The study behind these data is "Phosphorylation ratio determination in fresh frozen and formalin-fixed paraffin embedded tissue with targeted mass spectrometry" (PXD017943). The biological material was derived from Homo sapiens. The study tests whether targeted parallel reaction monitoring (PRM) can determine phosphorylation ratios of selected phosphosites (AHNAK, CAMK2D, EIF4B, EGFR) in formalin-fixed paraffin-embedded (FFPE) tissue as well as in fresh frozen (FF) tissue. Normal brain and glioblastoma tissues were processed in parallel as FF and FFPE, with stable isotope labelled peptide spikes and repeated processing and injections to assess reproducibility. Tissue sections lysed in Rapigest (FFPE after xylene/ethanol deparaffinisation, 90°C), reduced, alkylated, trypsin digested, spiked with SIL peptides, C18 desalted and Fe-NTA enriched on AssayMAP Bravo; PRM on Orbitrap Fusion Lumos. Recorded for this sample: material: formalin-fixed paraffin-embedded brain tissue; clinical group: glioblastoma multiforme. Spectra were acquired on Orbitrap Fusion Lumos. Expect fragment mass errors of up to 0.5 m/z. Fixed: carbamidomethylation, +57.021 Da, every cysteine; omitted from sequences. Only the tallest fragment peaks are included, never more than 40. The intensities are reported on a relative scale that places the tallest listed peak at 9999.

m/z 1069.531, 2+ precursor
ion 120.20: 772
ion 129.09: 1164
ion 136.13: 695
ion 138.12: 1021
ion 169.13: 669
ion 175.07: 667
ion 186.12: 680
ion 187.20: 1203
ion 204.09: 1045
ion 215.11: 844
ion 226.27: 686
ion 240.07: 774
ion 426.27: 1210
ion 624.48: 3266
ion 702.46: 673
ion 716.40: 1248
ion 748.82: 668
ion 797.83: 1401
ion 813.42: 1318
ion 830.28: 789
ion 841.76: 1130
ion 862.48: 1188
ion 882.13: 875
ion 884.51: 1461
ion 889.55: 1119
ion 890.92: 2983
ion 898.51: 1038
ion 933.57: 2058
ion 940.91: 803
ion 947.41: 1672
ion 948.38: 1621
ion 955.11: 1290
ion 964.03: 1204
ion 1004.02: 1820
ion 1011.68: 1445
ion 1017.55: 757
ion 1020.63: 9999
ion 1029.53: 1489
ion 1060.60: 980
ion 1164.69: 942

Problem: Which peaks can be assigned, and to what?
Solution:
136.13  Imm-Y
426.27  b3
624.48  b5-98
716.40  b12^2
748.82  b13-98^2
797.83  b13^2
813.42  b14-98^2
862.48  b14^2
890.92  b15^2
898.51  b16-98^2
947.41  b16^2
955.11  b17-98^2
964.03  y17-98^2
1004.02  b17^2 or y17-18^2
1017.55  b8-18
1020.63  p-98^2
1060.60  p-18^2
1164.69  b9

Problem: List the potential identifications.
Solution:
* LRRES(+79.97)PESEGPIYEGLIL, probability 0.95

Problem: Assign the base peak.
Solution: The peak at m/z 1020.63 belongs to p-98^2, i.e. the whole peptide after loss of phosphoric acid.